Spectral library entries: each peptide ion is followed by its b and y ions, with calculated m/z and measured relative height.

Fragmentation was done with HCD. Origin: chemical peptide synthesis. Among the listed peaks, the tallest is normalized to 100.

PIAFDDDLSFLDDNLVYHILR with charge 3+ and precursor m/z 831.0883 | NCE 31
m/z:1604.843; y:24; id:y_13
m/z:1517.811; y:23; id:y_12
m/z:1370.743; y:28; id:y_11
m/z:1257.659; y:57; id:y_10
m/z:1142.632; y:29; id:y_9
m/z:1141.060; y:6; id:y_19²⁺
m/z:1121.515; y:6; id:b_10
m/z:1032.008; y:5; id:y_17²⁺
m/z:1027.605; y:30; id:y_8
m/z:974.447; y:14; id:b_9
m/z:913.562; y:18; id:y_7
m/z:802.925; y:6; id:y_13²⁺
m/z:800.478; y:69; id:y_6
m/z:774.330; y:15; id:b_7
m/z:759.409; y:12; id:y_12²⁺
m/z:701.409; y:100; id:y_5
m/z:659.304; y:6; id:b_6
m/z:544.277; y:13; id:b_5
m/z:538.346; y:47; id:y_4
m/z:429.250; y:5; id:b_4
m/z:401.287; y:17; id:y_3
m/z:351.208; y:7; id:y_5²⁺
m/z:288.203; y:15; id:y_2
m/z:282.181; y:43; id:b_3
m/z:269.677; y:14; id:y_4²⁺
m/z:211.144; y:57; id:b_2
m/z:175.119; y:33; id:y_1

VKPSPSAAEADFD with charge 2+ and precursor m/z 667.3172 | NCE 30
m/z:1234.559; y:2; id:y_12
m/z:1200.589; y:3; id:b_12
m/z:1106.464; y:25; id:y_11
m/z:1053.521; y:100; id:b_11
m/z:1009.411; y:1; id:y_10
m/z:938.494; y:17; id:b_10
m/z:922.379; y:8; id:y_9
m/z:867.457; y:21; id:b_9
m/z:738.414; y:12; id:b_8
m/z:600.798; y:4; id:b_12²⁺
m/z:596.220; y:2; id:y_5
m/z:527.264; y:26; id:b_11²⁺
m/z:469.751; y:4; id:b_10²⁺
m/z:467.177; y:3; id:y_4
m/z:434.232; y:7; id:b_9²⁺
m/z:412.255; y:2; id:b_4
m/z:396.140; y:5; id:y_3
m/z:369.711; y:4; id:b_8²⁺
m/z:281.113; y:72; id:y_2
m/z:228.171; y:40; id:b_2
m/z:134.045; y:7; id:y_1

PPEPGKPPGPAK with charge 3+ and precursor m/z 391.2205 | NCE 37
m/z:848.499; y:13; id:y_9
m/z:751.446; y:9; id:y_8
m/z:703.377; y:2; id:b_7
m/z:694.425; y:3; id:y_7
m/z:606.325; y:23; id:b_6
m/z:566.330; y:100; id:y_6
m/z:478.230; y:14; id:b_5
m/z:469.277; y:81; id:y_5
m/z:429.229; y:8; id:b_9²⁺
m/z:424.753; y:13; id:y_9²⁺
m/z:421.208; y:5; id:b_4
m/z:372.224; y:41; id:y_4
m/z:352.192; y:7; id:b_7²⁺
m/z:324.155; y:38; id:b_3
m/z:315.203; y:33; id:y_3
m/z:303.666; y:3; id:b_6²⁺
m/z:283.668; y:18; id:y_6²⁺
m/z:235.142; y:8; id:y_5²⁺
m/z:218.150; y:8; id:y_2
m/z:195.113; y:18; id:b_2
m/z:147.113; y:19; id:y_1

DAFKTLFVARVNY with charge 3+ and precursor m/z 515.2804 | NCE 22
m/z:922.503; y:3; id:b_8
m/z:868.468; y:6; id:y_7
m/z:823.435; y:51; id:b_7
m/z:721.399; y:48; id:y_6
m/z:681.880; y:50; id:b_12²⁺
m/z:679.385; y:48; id:y_11²⁺
m/z:676.366; y:41; id:b_6
m/z:624.859; y:14; id:b_11²⁺
m/z:622.331; y:100; id:y_5
m/z:605.851; y:6; id:y_10²⁺
m/z:575.324; y:8; id:b_10²⁺
m/z:563.282; y:5; id:b_5
m/z:551.294; y:14; id:y_4
m/z:461.755; y:8; id:b_8²⁺
m/z:434.737; y:12; id:y_7²⁺
m/z:412.221; y:14; id:b_7²⁺
m/z:395.193; y:2; id:y_3
m/z:361.203; y:27; id:y_6²⁺
m/z:338.687; y:4; id:b_6²⁺
m/z:334.140; y:3; id:b_3
m/z:311.669; y:3; id:y_5²⁺
m/z:296.124; y:6; id:y_2
m/z:187.071; y:17; id:b_2
m/z:182.081; y:22; id:y_1

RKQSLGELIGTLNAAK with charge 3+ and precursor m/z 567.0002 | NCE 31
m/z:1086.615; y:3; id:y_11
m/z:912.526; y:23; id:b_8
m/z:900.551; y:7; id:y_9
m/z:799.442; y:24; id:b_7
m/z:787.467; y:34; id:y_8
m/z:741.425; y:2; id:b_14²⁺
m/z:705.907; y:2; id:b_13²⁺
m/z:674.383; y:100; id:y_7
m/z:670.399; y:5; id:b_6
m/z:617.362; y:12; id:y_6
m/z:613.378; y:7; id:b_5
m/z:592.343; y:2; id:b_11²⁺
m/z:541.819; y:2; id:b_10²⁺
m/z:516.314; y:7; id:y_5
m/z:513.309; y:12; id:b_9²⁺
m/z:500.294; y:4; id:b_4
m/z:456.767; y:59; id:b_8²⁺
m/z:413.262; y:4; id:b_3
m/z:403.230; y:7; id:y_4
m/z:400.225; y:24; id:b_7²⁺
m/z:394.237; y:4; id:y_8²⁺
m/z:335.703; y:1; id:b_6²⁺
m/z:307.193; y:2; id:b_5²⁺
m/z:289.187; y:4; id:y_3
m/z:218.150; y:3; id:y_2
m/z:147.113; y:6; id:y_1

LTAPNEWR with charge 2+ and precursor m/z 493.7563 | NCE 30
m/z:873.421; y:31; id:y_7
m/z:772.374; y:73; id:y_6
m/z:701.337; y:100; id:y_5
m/z:604.284; y:19; id:y_4
m/z:490.241; y:7; id:y_3
m/z:386.690; y:15; id:y_6²⁺
m/z:361.198; y:19; id:y_2
m/z:351.172; y:67; id:y_5²⁺
m/z:215.139; y:20; id:b_2
m/z:175.119; y:14; id:y_1

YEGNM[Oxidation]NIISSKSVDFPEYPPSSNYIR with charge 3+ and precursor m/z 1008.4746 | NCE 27
m/z:1701.779; y:3; id:b_15
m/z:1683.801; y:1; id:y_14
m/z:1584.733; y:4; id:y_13
m/z:1554.710; y:4; id:b_14
m/z:1469.706; y:6; id:y_12
m/z:1439.683; y:1; id:b_13
m/z:1366.155; y:2; id:y_24²⁺
m/z:1340.615; y:1; id:b_12
m/z:1322.638; y:36; id:y_11
m/z:1280.623; y:1; id:y_22²⁺
m/z:1253.583; y:2; id:b_11
m/z:1225.585; y:8; id:y_10
m/z:1207.105; y:2; id:y_21²⁺
m/z:1150.084; y:2; id:y_20²⁺
m/z:1096.542; y:16; id:y_9
m/z:1093.542; y:9; id:y_19²⁺
m/z:1045.972; y:2; id:b_18²⁺
m/z:1038.456; y:3; id:b_9
m/z:1037.000; y:5; id:y_18²⁺
m/z:993.484; y:1; id:y_17²⁺
m/z:964.441; y:3; id:b_17²⁺
m/z:951.424; y:6; id:b_8
m/z:949.968; y:1; id:y_16²⁺
m/z:933.479; y:100; id:y_8
m/z:899.919; y:2; id:b_16²⁺
m/z:851.393; y:2; id:b_15²⁺
m/z:838.340; y:7; id:b_7
m/z:836.426; y:25; id:y_7
m/z:777.859; y:4; id:b_14²⁺
m/z:739.373; y:3; id:y_6
m/z:735.357; y:4; id:y_12²⁺
m/z:725.256; y:2; id:b_6
m/z:661.822; y:14; id:y_11²⁺
m/z:652.341; y:1; id:y_5
m/z:611.213; y:3; id:b_5
m/z:548.775; y:5; id:y_9²⁺
m/z:467.243; y:49; id:y_8²⁺
m/z:464.178; y:2; id:b_4
m/z:418.717; y:4; id:y_7²⁺
m/z:350.135; y:2; id:b_3
m/z:293.113; y:6; id:b_2
m/z:175.119; y:4; id:y_1

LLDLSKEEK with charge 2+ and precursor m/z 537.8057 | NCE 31
m/z:961.520; y:19; id:y_8
m/z:928.499; y:4; id:b_8
m/z:848.436; y:100; id:y_7
m/z:799.456; y:8; id:b_7
m/z:733.409; y:22; id:y_6
m/z:620.325; y:26; id:y_5
m/z:542.318; y:2; id:b_5
m/z:533.293; y:7; id:y_4
m/z:481.264; y:37; id:y_8²⁺
m/z:455.286; y:2; id:b_4
m/z:424.722; y:20; id:y_7²⁺
m/z:405.198; y:5; id:y_3
m/z:367.208; y:3; id:y_6²⁺
m/z:342.202; y:27; id:b_3
m/z:276.155; y:13; id:y_2
m/z:227.175; y:31; id:b_2
m/z:147.113; y:20; id:y_1

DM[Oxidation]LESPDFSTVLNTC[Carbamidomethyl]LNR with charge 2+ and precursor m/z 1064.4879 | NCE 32
m/z:1865.906; y:1; id:y_16
m/z:1752.822; y:8; id:y_15
m/z:1623.780; y:30; id:y_14
m/z:1536.748; y:66; id:y_13
m/z:1439.695; y:6; id:y_12
m/z:1324.668; y:17; id:y_11
m/z:1177.599; y:27; id:y_10
m/z:1090.567; y:18; id:y_9
m/z:1038.408; y:2; id:b_9
m/z:989.520; y:15; id:y_8
m/z:951.376; y:3; id:b_8
m/z:890.451; y:43; id:y_7
m/z:804.308; y:1; id:b_7
m/z:777.367; y:29; id:y_6
m/z:768.877; y:4; id:y_13²⁺
m/z:663.324; y:13; id:y_5
m/z:592.228; y:8; id:b_5
m/z:562.277; y:13; id:y_4
m/z:505.196; y:14; id:b_4
m/z:402.246; y:6; id:y_3
m/z:376.154; y:37; id:b_3
m/z:289.162; y:8; id:y_2
m/z:263.070; y:100; id:b_2
m/z:175.119; y:7; id:y_1

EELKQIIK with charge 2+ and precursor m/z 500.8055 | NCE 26
m/z:871.561; y:5; id:y_7
m/z:854.498; y:44; id:b_7
m/z:742.519; y:83; id:y_6
m/z:741.414; y:65; id:b_6
m/z:629.434; y:56; id:y_5
m/z:628.330; y:13; id:b_5
m/z:436.284; y:19; id:y_7²⁺
m/z:373.281; y:11; id:y_3
m/z:372.177; y:9; id:b_3
m/z:371.763; y:67; id:y_6²⁺
m/z:371.211; y:9; id:b_6²⁺
m/z:315.221; y:5; id:y_5²⁺
m/z:260.197; y:38; id:y_2
m/z:259.092; y:47; id:b_2
m/z:147.113; y:100; id:y_1

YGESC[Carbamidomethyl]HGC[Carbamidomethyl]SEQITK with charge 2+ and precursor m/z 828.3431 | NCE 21
m/z:1509.573; y:19; id:b_13
m/z:1408.526; y:67; id:b_12
m/z:1306.551; y:17; id:y_11
m/z:1295.442; y:37; id:b_11
m/z:1219.519; y:13; id:y_10
m/z:1167.383; y:39; id:b_10
m/z:1059.489; y:37; id:y_9
m/z:922.430; y:65; id:y_8
m/z:865.408; y:13; id:y_7
m/z:791.278; y:20; id:b_7
m/z:755.290; y:72; id:b_13²⁺
m/z:746.811; y:33; id:y_13²⁺
m/z:734.256; y:57; id:b_6
m/z:718.301; y:35; id:y_12²⁺
m/z:704.766; y:20; id:b_12²⁺
m/z:653.779; y:100; id:y_11²⁺
m/z:648.224; y:22; id:b_11²⁺
m/z:610.263; y:22; id:y_10²⁺
m/z:597.197; y:15; id:b_5
m/z:489.303; y:33; id:y_4
m/z:361.245; y:26; id:y_3
m/z:248.160; y:78; id:y_2
m/z:147.113; y:20; id:y_1

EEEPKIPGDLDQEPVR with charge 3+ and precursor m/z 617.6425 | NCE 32
m/z:1238.638; y:4; id:y_11
m/z:1223.579; y:3; id:b_11
m/z:1125.553; y:52; id:y_10
m/z:1108.552; y:6; id:b_10
m/z:1028.501; y:12; id:y_9
m/z:995.468; y:15; id:b_9
m/z:971.479; y:6; id:y_8
m/z:880.441; y:2; id:b_8
m/z:861.439; y:2; id:y_15²⁺
m/z:856.452; y:14; id:y_7
m/z:796.918; y:1; id:y_14²⁺
m/z:743.368; y:86; id:y_6
m/z:732.396; y:10; id:y_13²⁺
m/z:726.367; y:29; id:b_6
m/z:628.341; y:84; id:y_5
m/z:613.283; y:5; id:b_5
m/z:563.280; y:26; id:y_10²⁺
m/z:500.283; y:52; id:y_4
m/z:428.730; y:1; id:y_7²⁺
m/z:388.135; y:3; id:b_3
m/z:372.188; y:2; id:y_6²⁺
m/z:371.240; y:100; id:y_3
m/z:314.674; y:2; id:y_5²⁺
m/z:274.187; y:4; id:y_2
m/z:259.092; y:17; id:b_2
m/z:186.124; y:8; id:y_3²⁺
m/z:175.119; y:24; id:y_1

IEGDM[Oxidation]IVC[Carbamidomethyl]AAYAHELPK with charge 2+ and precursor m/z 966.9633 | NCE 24
m/z:1690.793; y:35; id:y_15
m/z:1689.761; y:30; id:b_15
m/z:1576.677; y:10; id:b_14
m/z:1371.709; y:18; id:y_12
m/z:1310.576; y:5; id:b_12
m/z:1258.625; y:75; id:y_11
m/z:1239.538; y:4; id:b_11
m/z:1159.556; y:100; id:y_10
m/z:1076.475; y:10; id:b_10
m/z:1005.438; y:4; id:b_9
m/z:999.526; y:36; id:y_9
m/z:928.489; y:39; id:y_8
m/z:910.421; y:22; id:y_16²⁺
m/z:857.452; y:34; id:y_7
m/z:845.900; y:71; id:y_15²⁺
m/z:845.384; y:13; id:b_15²⁺
m/z:788.842; y:5; id:b_14²⁺
m/z:774.370; y:25; id:b_7
m/z:759.876; y:21; id:y_13²⁺
m/z:694.388; y:25; id:y_6
m/z:675.302; y:25; id:b_6
m/z:623.351; y:26; id:y_5
m/z:562.218; y:28; id:b_5
m/z:486.292; y:11; id:y_4
m/z:415.182; y:10; id:b_4
m/z:357.250; y:22; id:y_3
m/z:244.166; y:87; id:y_2
m/z:243.134; y:10; id:b_2
m/z:147.113; y:3; id:y_1